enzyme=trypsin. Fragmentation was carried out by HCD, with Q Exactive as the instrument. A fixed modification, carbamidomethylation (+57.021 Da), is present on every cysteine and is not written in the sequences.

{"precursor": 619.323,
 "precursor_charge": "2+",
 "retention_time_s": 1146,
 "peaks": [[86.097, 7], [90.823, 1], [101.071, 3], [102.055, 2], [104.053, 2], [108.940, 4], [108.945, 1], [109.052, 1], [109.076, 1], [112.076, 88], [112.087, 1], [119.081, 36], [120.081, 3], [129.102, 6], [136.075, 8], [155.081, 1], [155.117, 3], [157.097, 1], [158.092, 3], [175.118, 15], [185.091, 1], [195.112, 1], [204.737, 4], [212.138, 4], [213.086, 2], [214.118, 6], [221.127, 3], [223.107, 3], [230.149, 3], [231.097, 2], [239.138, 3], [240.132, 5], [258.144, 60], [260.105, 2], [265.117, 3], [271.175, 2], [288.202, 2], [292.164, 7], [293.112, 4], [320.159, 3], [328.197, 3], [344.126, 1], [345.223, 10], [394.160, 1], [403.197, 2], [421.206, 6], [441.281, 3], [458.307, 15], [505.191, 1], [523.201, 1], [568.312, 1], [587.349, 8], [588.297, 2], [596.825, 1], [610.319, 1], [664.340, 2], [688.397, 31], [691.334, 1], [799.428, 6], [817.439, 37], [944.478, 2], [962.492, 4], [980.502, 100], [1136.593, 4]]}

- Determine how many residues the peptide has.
  The peptide is 10 residues long.

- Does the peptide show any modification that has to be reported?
  Yes. Modification list: formylation on K2.

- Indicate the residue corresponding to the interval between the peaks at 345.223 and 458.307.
  With a residue mass of 113.084, leucine or isoleucine (L/I) matches the gap of 113.084.

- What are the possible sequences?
  TK[Formyl]YETELGLR (probable)

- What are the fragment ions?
  y1 175.118; y2 288.202; y3 345.223; y4 458.307; y5 587.349; y6 688.397; y7 817.439; y8 980.502; y9 1136.593; b2 258.144; b3 421.206; y1-NH3 158.092; y2-NH3 271.175; y3-NH3 328.197; y4-NH3 441.281; y7-H2O 799.428; y8-H2O 962.492; b2-H2O 240.132; b3-H2O 403.197; a2 230.149; precursor-H2O²⁺ 610.319; int. ET-H2O 213.086; int. ET 231.097; int. YE-CO 265.117; int. K[Formyl]Y-CO 292.164; int. YE 293.112; int. K[Formyl]Y 320.159; int. YET 394.160; int. YETE 523.201; imm(L/I) 86.097; imm(E) 102.055; imm(R-NH3) 112.087; imm(Y) 136.075

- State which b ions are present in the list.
  b2 and b3.

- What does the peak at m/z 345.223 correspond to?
  m/z: 345.223 | Ion: y3 | Description: the last 3 residues (GLR), charge 1+